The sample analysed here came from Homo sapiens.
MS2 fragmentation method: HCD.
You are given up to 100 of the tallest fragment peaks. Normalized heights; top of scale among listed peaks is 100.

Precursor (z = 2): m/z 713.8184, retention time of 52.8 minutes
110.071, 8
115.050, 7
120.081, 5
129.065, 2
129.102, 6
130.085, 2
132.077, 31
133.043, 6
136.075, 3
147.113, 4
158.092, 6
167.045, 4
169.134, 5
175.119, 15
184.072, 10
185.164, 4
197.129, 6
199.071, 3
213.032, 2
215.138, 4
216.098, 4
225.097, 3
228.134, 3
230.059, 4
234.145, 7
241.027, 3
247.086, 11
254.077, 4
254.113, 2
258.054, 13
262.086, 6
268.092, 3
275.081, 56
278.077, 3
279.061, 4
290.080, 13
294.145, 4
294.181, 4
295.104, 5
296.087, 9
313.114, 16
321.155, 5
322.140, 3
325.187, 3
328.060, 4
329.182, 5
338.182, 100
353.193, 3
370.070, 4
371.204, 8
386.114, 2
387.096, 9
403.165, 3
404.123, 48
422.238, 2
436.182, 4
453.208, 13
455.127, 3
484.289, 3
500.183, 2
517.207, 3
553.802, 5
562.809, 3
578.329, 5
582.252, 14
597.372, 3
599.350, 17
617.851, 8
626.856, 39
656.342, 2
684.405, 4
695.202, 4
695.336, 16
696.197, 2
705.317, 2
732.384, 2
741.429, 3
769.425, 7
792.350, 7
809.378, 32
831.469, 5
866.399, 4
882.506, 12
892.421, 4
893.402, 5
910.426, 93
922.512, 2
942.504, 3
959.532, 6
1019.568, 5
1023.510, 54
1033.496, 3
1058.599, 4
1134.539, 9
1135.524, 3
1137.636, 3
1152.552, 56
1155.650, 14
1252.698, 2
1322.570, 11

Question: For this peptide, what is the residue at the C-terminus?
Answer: The residue is arginine (R).

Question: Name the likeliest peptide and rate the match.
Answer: NC[+57.0215]EITNLEDYR
Chance of being right: 99%

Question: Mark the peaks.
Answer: {"338.18": "y2", "910.43": "y7", "1152.55": "y9", "275.08": "b2", "1023.51": "y8", "404.12": "b3", "809.38": "y6", "695.34": "y5", "175.12": "y1", "582.25": "y4", "453.21": "y3", "258.05": "b2-NH3", "290.08": "int. C[+57.0215]E", "247.09": "a2", "1134.54": "y9-H2O", "387.10": "b3-NH3", "792.35": "y6-NH3", "133.04": "imm(C(cam))", "158.09": "y1-NH3", "262.09": "int. C[+57.0215]E-CO", "197.13": "int. IT-H2O", "321.16": "y2-NH3", "893.40": "y7-NH3", "329.18": "int. ITN", "892.42": "y7-H2O", "216.10": "int. TN", "215.14": "int. IT", "436.18": "y3-NH3", "1135.52": "y9-NH3", "136.08": "imm(Y)", "228.13": "int. NL", "517.21": "b4", "403.17": "int. C[+57.0215]EI", "500.18": "b4-NH3", "386.11": "b3-H2O"}
Apparently also in the isolation window: SSPPVQFSLLHSK/2 at m/z 713.89, with y1 147.11, y2 234.15, y3 371.20, y4 484.29, y5 597.37, y6 684.41, y7 831.47, y8 959.53, y9 1058.60, y10 1155.65, y11 1252.70